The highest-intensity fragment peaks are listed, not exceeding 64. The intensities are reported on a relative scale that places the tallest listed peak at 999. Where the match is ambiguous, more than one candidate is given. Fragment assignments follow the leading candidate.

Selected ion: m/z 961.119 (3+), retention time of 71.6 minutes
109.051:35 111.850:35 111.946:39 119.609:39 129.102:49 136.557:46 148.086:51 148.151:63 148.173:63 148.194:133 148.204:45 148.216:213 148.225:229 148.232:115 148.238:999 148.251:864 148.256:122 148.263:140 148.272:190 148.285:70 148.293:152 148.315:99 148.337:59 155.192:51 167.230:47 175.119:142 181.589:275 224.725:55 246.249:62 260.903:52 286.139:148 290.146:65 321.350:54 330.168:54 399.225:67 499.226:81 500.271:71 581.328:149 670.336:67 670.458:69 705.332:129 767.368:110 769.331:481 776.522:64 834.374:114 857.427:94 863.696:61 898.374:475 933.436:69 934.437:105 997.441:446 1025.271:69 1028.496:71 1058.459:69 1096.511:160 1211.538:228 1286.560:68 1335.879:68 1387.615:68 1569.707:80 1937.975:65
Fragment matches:
- 175.119: y1
- 286.139: b3
- 290.146: y2
- 330.168: internal TVE
- 399.225: b4
- 499.226: y8(2+)
- 500.271: b5
- 581.328: b6-H2O
- 705.332: y6-CH4SO
- 769.331: y6
- 834.374: y7-CH4SO
- 857.427: b8
- 898.374: y7
- 997.441: y8
- 1096.511: y9
- 1211.538: y10
Best hit: EGVITVEEGTGLQDELDVVEGM[+15.9949]QFDR
Reliability: 90%
Chemical formula: C121H193N31O48S; Monoisotopic mass: 2880.3335 Da; Matched intensity: 34%; Cleavages seen: 11 of 25; Precursor neutral mass: 2880.335 Da; Order not fixed by the main ion series: E1-V3, V6-E8, G9-L16, G21-F24

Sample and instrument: Proteins were digested with trypsin. MS instrument: Orbitrap Eclipse.